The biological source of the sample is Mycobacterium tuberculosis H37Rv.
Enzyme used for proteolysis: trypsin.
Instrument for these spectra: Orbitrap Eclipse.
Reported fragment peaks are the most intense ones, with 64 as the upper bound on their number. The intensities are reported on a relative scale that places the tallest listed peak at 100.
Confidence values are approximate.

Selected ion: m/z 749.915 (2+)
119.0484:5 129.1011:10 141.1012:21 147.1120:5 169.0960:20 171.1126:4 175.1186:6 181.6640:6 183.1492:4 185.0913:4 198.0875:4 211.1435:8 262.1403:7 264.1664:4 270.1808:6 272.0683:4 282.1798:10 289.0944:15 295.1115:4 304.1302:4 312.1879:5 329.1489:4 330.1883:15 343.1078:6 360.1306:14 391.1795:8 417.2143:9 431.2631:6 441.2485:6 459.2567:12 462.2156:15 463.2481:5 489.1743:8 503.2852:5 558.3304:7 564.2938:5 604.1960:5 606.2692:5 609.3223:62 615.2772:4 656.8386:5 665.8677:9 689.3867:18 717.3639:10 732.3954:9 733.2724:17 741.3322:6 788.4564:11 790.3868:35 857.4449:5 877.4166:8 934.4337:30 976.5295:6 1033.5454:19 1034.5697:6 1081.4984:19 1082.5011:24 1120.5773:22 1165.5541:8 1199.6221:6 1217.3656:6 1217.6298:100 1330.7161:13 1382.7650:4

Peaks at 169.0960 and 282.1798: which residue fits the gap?
The peaks are 113.0838 apart, matching leucine or isoleucine (L/I) with residue mass 113.0841.

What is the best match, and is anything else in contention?
APLPSGSTVSVQISR
Confidence in the match: 0.99
Also possible: none found

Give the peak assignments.
- 175.1186: y1
- 503.2852: y4
- 689.3867: y6
- 788.4564: y7
- 976.5295: y9
- 1033.5454: y10
- 1120.5773: y11
- 1217.6298: y12
- 609.3223: y12^2+
- 1330.7161: y13
- 665.8677: y13^2+
- 169.0960: b2
- 282.1798: b3
- 1199.6221: y12-H2O
- 264.1664: b3-H2O
- 141.1012: a2
- 183.1492: int. PL-CO
- 185.0913: int. PS
- 211.1435: int. PL
Apparently also in the isolation window: IGVM(ox)FGSPETTTGGK, 2+, precursor 749.37. Ions: y1 147.1120, b2 171.1126, b3 270.1808, b4 417.2143, y5 463.2481, y6 564.2938, y8 790.3868, y9 877.4166, y10 934.4337, y11 1081.4984